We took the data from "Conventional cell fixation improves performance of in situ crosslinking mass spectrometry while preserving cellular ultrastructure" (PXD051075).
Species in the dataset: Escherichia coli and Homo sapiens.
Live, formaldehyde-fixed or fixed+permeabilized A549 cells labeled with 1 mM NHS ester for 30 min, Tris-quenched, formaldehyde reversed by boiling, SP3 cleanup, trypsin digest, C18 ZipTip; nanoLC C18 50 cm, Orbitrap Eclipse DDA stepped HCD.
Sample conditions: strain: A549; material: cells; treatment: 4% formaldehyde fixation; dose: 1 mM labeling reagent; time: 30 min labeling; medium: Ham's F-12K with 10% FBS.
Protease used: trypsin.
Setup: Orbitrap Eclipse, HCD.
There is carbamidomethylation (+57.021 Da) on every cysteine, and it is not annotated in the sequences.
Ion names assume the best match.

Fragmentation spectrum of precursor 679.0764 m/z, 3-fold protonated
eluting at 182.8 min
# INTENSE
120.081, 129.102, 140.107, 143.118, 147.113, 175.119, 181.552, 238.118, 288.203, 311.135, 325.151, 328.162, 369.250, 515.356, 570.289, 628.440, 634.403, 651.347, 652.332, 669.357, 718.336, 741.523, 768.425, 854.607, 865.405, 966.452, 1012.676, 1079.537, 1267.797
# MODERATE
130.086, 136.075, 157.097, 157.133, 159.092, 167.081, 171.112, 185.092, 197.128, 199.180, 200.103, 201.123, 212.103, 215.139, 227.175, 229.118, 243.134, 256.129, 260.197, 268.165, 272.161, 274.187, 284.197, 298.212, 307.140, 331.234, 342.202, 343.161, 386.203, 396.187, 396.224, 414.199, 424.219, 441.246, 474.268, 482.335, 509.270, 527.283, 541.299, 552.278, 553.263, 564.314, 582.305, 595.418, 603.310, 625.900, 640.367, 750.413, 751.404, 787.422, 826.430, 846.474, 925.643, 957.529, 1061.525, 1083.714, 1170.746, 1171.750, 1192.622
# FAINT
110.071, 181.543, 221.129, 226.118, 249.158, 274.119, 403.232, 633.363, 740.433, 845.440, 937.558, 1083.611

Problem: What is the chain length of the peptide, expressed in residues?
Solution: It contains 19 residues.

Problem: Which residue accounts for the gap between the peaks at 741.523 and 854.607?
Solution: Gap of 113.084 observed, consistent with residue mass 113.084 for leucine or isoleucine (L/I).

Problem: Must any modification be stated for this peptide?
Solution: Yes. Modification(s): propionylation on K16.

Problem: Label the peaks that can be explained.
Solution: 147.113 y1 | 260.197 y2 | 331.234 y3 | 515.356 y4 | 628.440 y5 | 741.523 y6 | 854.607 y7 | 925.643 y8 | 1012.676 y9 | 1083.714 y10 | 1170.746 y11 | 1267.797 y12 | 634.403 y12^2 | 200.103 b2 | 328.162 b3 | 441.246 b4 | 570.289 b5 | 669.357 b6 | 768.425 b7 | 129.102 y1-H2O | 130.086 y1-NH3 | 311.135 b3-NH3 | 424.219 b4-NH3 | 552.278 b5-H2O | 553.263 b5-NH3 | 651.347 b6-H2O | 652.332 b6-NH3 | 750.413 b7-H2O | 751.404 b7-NH3 | 740.433 a7 | 157.097 int(PS-CO) | 167.081 int(PS-H2O) | 185.092 int(PS) | 197.128 int(VP) | 199.180 int(LI-CO) | 201.123 int(EV-CO) | 215.139 int(IE-CO) | 227.175 int(LI) | 229.118 int(EV) | 238.118 int(PSA-H2O) | 243.134 int(IE) | 256.129 int(PSA) | 272.161 int(SAL) | 298.212 int(IK(prop)) | 342.202 int(IEV) | 343.161 int(PSAS) | 369.250 int(IK(prop)A) | 414.199 int(PSASA) | 482.335 int(IIK(prop)A) | 527.283 int(PSASAL) | 1171.750 y11 M+1

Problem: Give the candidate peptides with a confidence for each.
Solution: QAQIEVVPSASALIIK(prop)ALK (90%)

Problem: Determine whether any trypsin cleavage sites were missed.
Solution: No.